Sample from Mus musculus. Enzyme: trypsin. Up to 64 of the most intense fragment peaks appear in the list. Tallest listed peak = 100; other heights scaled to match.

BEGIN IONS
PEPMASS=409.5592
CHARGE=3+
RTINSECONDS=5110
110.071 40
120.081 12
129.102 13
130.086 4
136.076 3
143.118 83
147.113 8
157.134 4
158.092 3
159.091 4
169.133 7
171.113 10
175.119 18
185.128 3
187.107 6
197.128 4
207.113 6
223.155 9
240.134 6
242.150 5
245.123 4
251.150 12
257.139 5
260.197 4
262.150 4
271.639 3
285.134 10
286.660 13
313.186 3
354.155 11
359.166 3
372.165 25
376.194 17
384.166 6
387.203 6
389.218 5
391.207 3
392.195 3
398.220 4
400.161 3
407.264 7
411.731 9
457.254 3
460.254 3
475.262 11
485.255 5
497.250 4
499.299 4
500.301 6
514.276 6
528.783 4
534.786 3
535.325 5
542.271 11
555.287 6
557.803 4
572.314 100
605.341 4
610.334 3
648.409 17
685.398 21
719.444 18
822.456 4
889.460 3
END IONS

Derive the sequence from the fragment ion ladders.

Taking the precursor at m/z 409.5592 with its charge of 3+, we get a neutral mass of 1225.656 Da.

The y ladder begins at 19.018 (water plus a proton) and is read from the C-terminus:
y1 175.119: +156.101 = R
y2 262.150: +87.031 = S
y3 376.194: +114.044 = N
y4 475.262: +99.068 = V
y5 572.314: +97.052 = P
y6 685.398: +113.084 = L/I
y7 822.456: +137.058 = H
Between the last y ion and the whole peptide (MH+): 404.21 = a gap, not read here

b-ion ladder, read starting at the N-terminus, from a single proton (1.007):
b2 171.113: +170.106 = a gap consistent with A + V, or G + L/I
b? 542.271: +371.158 = a gap, not read here

The complement of y 822.456 lies 234.10 from b 171.113: a gap consistent with A + Y, or F + S, or H + P

That gives [gap 170.106][gap 234.10]HLPVNSR; these steps do not settle the rest. I and L are not distinguished.

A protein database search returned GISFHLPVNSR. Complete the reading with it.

GI accounts for the 170.106 gap (calc. 170.106).
SF accounts for the 234.10 gap (calc. 234.100).
Peptide mass: 1225.657 Da (calculated).

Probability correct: 0.99
Assignments:
175.119: y1+ +R
262.150: y2+ +S
376.194: y3+ +N
475.262: y4+ +V
572.314: y5+ +P
286.660: y5++
685.398: y6+ +L
822.456: y7+ +H
411.731: y7++
528.783: y9++ +SF
171.113: b2+ +GI
542.271: b5+ +SFH
271.639: b5++
158.092: y1-NH3+
245.123: y2-NH3+
359.166: y3-NH3+
457.254: y4-H2O+
555.287: y5-NH3+
240.134: b3-H2O+
387.203: b4-H2O+
143.118: a2+
514.276: a5+
169.133: internal-PV-CO
197.128: internal-PV
223.155: internal-HL-CO
251.150: internal-HL
257.139: internal-FH-CO
285.134: internal-FH
354.155: internal-SFH-H2O
372.165: internal-SFH
398.220: internal-FHL
110.071: H immonium
120.081: F immonium